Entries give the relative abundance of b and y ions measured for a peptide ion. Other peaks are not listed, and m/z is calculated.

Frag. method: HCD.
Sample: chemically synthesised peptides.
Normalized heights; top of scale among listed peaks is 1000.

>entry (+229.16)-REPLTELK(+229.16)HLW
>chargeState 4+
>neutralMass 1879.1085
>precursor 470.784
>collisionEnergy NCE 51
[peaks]
193.639 / 597 = b1++
205.097 / 428 = y1+
258.161 / 312 = b2++
306.687 / 325 = b3++
318.181 / 65 = y2+
363.229 / 221 = b4++
386.271 / 831 = b1+
413.753 / 377 = b5++
478.274 / 1000 = b6++
515.314 / 260 = b2+
534.816 / 91 = b7++
612.367 / 65 = b3+
725.451 / 156 = b4+
826.498 / 169 = b5+
955.541 / 559 = b6+
1068.625 / 195 = b7+
END

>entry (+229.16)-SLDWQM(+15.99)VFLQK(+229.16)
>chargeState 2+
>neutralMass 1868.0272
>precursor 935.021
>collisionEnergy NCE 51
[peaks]
317.202 / 460 = b1+
376.276 / 160 = y1+
430.286 / 190 = b2+
504.334 / 80 = y2+
545.313 / 1000 = b3+
617.418 / 30 = y3+
731.393 / 110 = b4+
764.487 / 20 = y4+
859.451 / 120 = b5+
END

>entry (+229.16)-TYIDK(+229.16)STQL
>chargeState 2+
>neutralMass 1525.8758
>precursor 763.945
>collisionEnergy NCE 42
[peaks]
132.102 / 20 = y1+
331.218 / 820 = b1+
494.281 / 700 = b2+
540.329 / 130 = b5++
583.845 / 110 = b6++
607.365 / 300 = b3+
634.369 / 110 = b7++
698.398 / 120 = b8++
722.392 / 1000 = b4+
805.498 / 390 = y5+
920.525 / 180 = y6+
1033.609 / 80 = y7+
1196.672 / 150 = y8+
END

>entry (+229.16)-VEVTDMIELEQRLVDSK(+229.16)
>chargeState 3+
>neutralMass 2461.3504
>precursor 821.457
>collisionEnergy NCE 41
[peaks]
329.239 / 360 = b1+
376.276 / 220 = y1+
458.281 / 600 = b2+
463.308 / 1000 = y2+
473.798 / 30 = y6++
537.827 / 260 = y7++
557.350 / 210 = b3+
578.335 / 270 = y3+
658.397 / 90 = b4+
658.890 / 130 = y9++
677.403 / 180 = y4+
723.412 / 40 = y10++
773.424 / 770 = b5+
779.954 / 30 = y11++
790.487 / 180 = y5+
836.943 / 70 = b12++
845.474 / 210 = y12++
902.987 / 30 = y13++
904.465 / 410 = b6+
953.511 / 70 = y14++
1000.532 / 190 = b15++
1003.045 / 50 = y15++
1017.549 / 140 = b7+
1067.567 / 70 = y16++
1074.647 / 30 = y7+
1146.591 / 180 = b8+
1259.675 / 40 = b9+
1316.774 / 30 = y9+
1388.718 / 40 = b10+
END